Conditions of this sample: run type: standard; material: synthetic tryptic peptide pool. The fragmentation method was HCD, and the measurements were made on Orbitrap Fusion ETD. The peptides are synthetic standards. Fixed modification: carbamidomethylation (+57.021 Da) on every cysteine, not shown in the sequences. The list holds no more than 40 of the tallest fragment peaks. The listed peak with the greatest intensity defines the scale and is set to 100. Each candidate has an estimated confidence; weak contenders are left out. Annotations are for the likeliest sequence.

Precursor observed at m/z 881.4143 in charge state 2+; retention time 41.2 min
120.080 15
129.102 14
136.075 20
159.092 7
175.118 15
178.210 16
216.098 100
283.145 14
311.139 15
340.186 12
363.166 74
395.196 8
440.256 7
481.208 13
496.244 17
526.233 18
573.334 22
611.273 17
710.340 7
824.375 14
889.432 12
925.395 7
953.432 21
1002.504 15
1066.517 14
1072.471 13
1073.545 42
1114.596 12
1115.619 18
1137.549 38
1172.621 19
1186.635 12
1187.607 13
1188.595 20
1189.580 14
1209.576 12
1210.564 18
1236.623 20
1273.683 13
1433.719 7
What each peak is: y3 +TM[+15.9949]K 395.196, y4 +T 496.244, y5 +D 611.273, y6 +V 710.340, y7 +N 824.375, y8 +E 953.432, y9 +L 1066.517, y10 +A 1137.549, y11 +V 1236.623, b2 +TN 216.098, b3 +F 363.166, b4 +Y 526.233, y1-H2O 129.102, y8-CH4SO 889.432, y9-CH4SO 1002.504, y10-CH4SO 1073.545, y11-CH4SO 1172.621, internal-FY-CO 283.145, internal-FY 311.139, Imm-F 120.080, Imm-Y 136.075
Possible identities:
  TNFYVALENVDTTM[+15.9949]K: good
Formula: C77H120N18O27S; Monoisotopic mass: 1760.8291 Da; Share of listed intensity explained: 67%; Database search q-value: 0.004; Observed mass: 1760.814 Da; Peptide ends: one end was not made by the enzyme; Residues the ladder does not order: T1-N2, T13-K15